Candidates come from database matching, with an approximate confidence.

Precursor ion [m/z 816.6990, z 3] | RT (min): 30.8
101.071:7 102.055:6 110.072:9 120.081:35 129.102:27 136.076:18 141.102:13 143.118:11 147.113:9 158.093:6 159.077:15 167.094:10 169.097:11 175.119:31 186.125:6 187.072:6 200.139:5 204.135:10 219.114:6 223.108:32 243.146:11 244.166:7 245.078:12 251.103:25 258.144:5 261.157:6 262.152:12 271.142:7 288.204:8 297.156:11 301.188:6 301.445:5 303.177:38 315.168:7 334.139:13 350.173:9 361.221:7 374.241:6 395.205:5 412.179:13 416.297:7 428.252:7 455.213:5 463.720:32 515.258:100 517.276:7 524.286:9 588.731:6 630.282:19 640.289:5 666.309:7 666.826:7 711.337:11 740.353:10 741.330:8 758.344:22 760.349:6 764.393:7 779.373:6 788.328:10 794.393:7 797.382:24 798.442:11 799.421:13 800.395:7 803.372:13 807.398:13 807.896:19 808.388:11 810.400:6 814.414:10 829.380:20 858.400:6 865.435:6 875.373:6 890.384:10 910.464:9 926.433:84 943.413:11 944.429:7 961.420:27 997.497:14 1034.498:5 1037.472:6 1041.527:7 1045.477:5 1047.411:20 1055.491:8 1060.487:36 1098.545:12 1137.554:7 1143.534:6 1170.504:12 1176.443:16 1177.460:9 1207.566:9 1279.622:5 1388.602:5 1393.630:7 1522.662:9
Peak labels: no assignments
Proposed peptide: unassigned

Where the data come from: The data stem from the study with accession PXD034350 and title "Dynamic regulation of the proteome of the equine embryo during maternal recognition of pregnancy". organism=Equus caballus. Recorded for this sample: material: embryo (conceptus). The sample was digested using trypsin. Instrument: Q Exactive HF (fragmentation by HCD).